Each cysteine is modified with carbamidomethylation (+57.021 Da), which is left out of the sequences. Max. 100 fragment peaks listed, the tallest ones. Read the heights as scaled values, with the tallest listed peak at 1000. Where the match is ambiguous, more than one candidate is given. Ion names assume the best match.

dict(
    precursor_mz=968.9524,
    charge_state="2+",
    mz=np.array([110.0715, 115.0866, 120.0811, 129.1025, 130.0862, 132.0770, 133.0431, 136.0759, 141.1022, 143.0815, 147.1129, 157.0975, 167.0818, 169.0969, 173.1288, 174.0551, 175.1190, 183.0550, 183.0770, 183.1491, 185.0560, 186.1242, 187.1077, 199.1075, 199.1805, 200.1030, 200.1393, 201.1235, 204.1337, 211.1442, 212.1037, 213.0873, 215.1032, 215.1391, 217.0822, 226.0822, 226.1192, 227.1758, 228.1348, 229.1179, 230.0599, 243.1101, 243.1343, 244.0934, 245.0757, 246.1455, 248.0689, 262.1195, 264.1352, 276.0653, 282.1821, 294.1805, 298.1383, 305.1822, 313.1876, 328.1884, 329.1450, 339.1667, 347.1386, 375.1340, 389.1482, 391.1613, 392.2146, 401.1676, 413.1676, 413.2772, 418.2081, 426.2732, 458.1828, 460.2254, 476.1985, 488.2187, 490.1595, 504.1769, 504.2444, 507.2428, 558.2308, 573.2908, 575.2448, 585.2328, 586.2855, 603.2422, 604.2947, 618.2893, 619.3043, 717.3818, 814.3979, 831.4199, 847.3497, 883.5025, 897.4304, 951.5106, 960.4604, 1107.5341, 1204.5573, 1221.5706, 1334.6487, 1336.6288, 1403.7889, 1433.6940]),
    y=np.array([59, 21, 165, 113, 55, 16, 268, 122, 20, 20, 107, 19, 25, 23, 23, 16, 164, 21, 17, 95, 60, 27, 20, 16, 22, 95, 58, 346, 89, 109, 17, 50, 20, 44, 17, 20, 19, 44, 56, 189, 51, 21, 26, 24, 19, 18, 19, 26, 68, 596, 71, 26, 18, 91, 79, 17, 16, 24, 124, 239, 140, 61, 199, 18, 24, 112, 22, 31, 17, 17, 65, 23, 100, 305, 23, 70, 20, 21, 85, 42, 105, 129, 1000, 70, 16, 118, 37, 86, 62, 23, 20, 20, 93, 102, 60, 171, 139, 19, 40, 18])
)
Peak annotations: 120.0811 (imm F), 129.1025 (y1-H2O+), 130.0862 (y1-NH3+), 133.0431 (imm C(cam)), 147.1129 (y1+), 183.1491 (internal-LP-CO), 186.1242 (y2-H2O+), 187.1077 (y2-NH3+), 200.1393 (internal-IN-CO), 201.1235 (a2+), 204.1337 (y2+), 211.1442 (internal-LP), 213.0873 (internal-PN[Deamidated]), 215.1032 (internal-DV), 226.0822 (internal-EN-H2O), 228.1348 (internal-IN), 229.1179 (b2+), 244.0934 (internal-EN), 248.0689 (internal-CD-CO), 262.1195 (internal-NF), 276.0653 (internal-CD), 305.1822 (y3+), 328.1884 (internal-DVI), 375.1340 (internal-CDV), 389.1482 (b3+), 391.1613 (internal-NFE), 392.2146 (y4+), 401.1676 (internal-PN[Deamidated]ST), 488.2187 (internal-ICDV), 504.1769 (b4+), 504.2444 (internal-INFE), 507.2428 (y5+), 585.2328 (b5-H2O+), 586.2855 (y6-H2O+), 603.2422 (b5+), 604.2947 (y6+), 717.3818 (y7+), 814.3979 (y8-NH3+), 831.4199 (y8+), 960.4604 (y9+), 1107.5341 (y10+), 1204.5573 (y11-NH3+), 1221.5706 (y11+), 1334.6487 (y12+)
Putative IDs: {"DICDVINFENLPN[Deamidated]STGK": 0.99}
PTMs: deamidation on N13 | Calculated monoisotopic mass: 1935.8884 Da | Bonds covered: 15 of 16 | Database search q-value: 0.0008

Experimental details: The study's record names Spodoptera frugiperda and Trichoplusia ni. The sample: strain: Sf21; material: cells; extract: tryptic peptides, high pH reversed-phase prefractionated; method: MaxQuant Andromeda peak list, HCD FTMS. Enzyme used for proteolysis: trypsin. Multiply charged fragments may be listed at their singly charged m/z, since the data were charge-deconvoluted.